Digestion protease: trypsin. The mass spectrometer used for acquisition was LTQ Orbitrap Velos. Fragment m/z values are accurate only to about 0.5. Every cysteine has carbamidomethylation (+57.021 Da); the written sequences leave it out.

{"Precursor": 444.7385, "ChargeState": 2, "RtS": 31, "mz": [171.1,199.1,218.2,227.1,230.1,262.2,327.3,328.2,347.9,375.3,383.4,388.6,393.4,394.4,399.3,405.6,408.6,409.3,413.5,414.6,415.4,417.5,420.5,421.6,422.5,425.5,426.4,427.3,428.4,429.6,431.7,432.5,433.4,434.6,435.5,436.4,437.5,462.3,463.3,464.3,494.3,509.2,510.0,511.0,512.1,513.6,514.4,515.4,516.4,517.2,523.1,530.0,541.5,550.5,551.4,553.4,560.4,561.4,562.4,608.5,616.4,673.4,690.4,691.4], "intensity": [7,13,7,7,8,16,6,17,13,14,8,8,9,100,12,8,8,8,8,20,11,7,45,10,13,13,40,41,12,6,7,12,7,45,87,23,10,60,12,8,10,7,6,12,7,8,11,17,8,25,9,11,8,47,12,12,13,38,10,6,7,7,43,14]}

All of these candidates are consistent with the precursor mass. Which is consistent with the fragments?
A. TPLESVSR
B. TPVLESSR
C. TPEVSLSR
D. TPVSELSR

C; TPEVSLSR. For the b and y ions, the match counts are 4 for A, 4 for B, 10 for C and 6 for D.

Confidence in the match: confident
Fragment matches: 262.2 -> y2 +SR | 375.3 -> y3 +L | 462.3 -> y4 +S | 561.4 -> y5 +V | 690.4 -> y6 +E | 394.4 -> y7^2 +P | 199.1 -> b2 +TP | 328.2 -> b3 +E | 427.3 -> b4 +V | 514.4 -> b5 +S | 673.4 -> y6-17 | 409.3 -> b4-18 | 171.1 -> a2 | 435.5 -> precursor-18^2 | 428.4 -> b4 isotope | 463.3 -> y4 isotope | 562.4 -> y5 isotope | 691.4 -> y6 isotope